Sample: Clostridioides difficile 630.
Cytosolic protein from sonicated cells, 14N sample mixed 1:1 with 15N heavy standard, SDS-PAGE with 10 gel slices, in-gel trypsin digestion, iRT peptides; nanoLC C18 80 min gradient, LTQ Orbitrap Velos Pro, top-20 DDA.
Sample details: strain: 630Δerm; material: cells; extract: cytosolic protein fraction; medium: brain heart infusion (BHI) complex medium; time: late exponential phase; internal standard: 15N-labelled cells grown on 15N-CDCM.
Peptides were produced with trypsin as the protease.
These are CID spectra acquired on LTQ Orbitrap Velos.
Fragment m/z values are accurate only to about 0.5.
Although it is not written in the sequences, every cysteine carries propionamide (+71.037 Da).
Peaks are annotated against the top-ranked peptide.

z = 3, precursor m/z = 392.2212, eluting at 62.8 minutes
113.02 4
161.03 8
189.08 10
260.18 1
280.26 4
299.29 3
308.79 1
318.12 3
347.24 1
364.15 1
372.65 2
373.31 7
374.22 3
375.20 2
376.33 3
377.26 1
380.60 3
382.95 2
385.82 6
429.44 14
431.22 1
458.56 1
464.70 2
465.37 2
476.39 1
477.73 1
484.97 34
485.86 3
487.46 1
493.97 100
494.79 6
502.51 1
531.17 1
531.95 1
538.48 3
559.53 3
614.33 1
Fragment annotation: 493.97: y8^2, 484.97: y8-H2O^2, 429.44: y7^2, 189.08: b2, 161.03: a2, 280.26: b5^2, 318.12: b3, 372.65: y6^2
Peptide: GMELKNELLK
Reliability: confident
PTMs: none; Molecular formula: C51H91N13O16S; Theoretical neutral mass: 1173.6427 Da; Mass error: -0.8 ppm; Matched intensity: 72%; Cleavages seen: 4 of 9; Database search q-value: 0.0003; Source protein: Threonine--tRNA ligase (thrS, Q189B8)